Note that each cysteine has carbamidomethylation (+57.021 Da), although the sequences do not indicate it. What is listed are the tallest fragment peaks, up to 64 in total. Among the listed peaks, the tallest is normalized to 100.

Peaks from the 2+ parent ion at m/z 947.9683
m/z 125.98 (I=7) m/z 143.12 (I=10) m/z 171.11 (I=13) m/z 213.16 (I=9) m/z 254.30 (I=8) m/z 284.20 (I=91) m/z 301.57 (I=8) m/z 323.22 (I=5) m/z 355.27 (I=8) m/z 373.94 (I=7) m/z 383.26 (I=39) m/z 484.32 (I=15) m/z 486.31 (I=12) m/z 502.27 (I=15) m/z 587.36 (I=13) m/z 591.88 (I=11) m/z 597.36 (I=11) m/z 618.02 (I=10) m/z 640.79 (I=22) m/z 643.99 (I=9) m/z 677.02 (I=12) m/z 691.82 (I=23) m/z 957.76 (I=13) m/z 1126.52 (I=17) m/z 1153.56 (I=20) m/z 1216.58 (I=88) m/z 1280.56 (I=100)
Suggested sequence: GIIVMTPDLENVM[Oxidation]TAM[Oxidation]K - 90%
Modifications: oxidation on M13 and oxidation on M16; Formula: C80H139N19O27S3; Theoretical neutral mass: 1893.9250 Da; Precursor error: -1.6 ppm; Share of listed intensity explained: 64%; Bonds covered: 4 of 16; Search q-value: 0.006; Taxon: Drosophila melanogaster; Stretches of unproven order: G1-I2, M5-T6, P7-K17
Peaks accounted for:
143.12	a2
171.11	b2
213.16	int(IV)
284.20	b3
355.27	a4
383.26	b4
640.79	y11 2+
1216.58	y11-CH4SO
1280.56	y11

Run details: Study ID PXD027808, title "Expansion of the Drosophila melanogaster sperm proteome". Taxonomy: Drosophila melanogaster. Conditions of this sample: strain: w1118; material: sperm from seminal vesicles; time: 7 days old; medium: cornmeal medium. Peptides were generated by digestion with trypsin. Instrument for these spectra: Q Exactive.